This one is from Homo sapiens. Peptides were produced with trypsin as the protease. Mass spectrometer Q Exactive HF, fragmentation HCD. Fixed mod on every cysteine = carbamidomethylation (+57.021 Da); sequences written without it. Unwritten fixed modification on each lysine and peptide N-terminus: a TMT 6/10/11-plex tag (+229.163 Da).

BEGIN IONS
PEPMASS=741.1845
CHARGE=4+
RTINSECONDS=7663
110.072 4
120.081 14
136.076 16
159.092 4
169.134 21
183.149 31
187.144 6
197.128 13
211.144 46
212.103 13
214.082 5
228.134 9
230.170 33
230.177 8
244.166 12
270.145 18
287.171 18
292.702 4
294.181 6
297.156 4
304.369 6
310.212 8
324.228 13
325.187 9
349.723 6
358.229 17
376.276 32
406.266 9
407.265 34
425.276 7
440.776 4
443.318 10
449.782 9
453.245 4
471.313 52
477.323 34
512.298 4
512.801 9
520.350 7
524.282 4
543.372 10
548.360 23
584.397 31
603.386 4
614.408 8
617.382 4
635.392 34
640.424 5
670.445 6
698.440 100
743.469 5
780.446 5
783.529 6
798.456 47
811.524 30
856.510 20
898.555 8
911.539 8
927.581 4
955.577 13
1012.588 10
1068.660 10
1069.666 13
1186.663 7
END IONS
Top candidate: GAILNISSGSGMLPVPLLTIYSATK (prob. 99%)
PTMs: only the fixed ones | Theoretical neutral mass: 2960.7026 Da | Mass error: +2.1 ppm | Backbone bonds with an ion: 14 of 24 | Order taken from the database: G1-A2, S8-G11, M12-L18
Annotated peaks:
376.276  y1+
477.323  y2+
548.360  y3+
635.392  y4+
798.456  y5+
911.539  y6+
1012.588  y7+
358.229  b2+
471.313  b3+
584.397  b4+
698.440  b5+
811.524  b6+
898.555  b7+
1186.663  b11+
617.382  y4-H2O+
780.446  y5-H2O+
443.318  a3+
670.445  a5+
783.529  a6+
169.134  internal PV-CO
183.149  internal LP-CO
197.128  internal PV
211.144  internal LP
228.134  internal LN
294.181  internal PVP
310.212  internal LPV
324.228  internal PLL
407.265  internal LPVP
425.276  internal PLLT
520.350  internal PVPLL
136.076  immonium Y
230.170  cleaved tag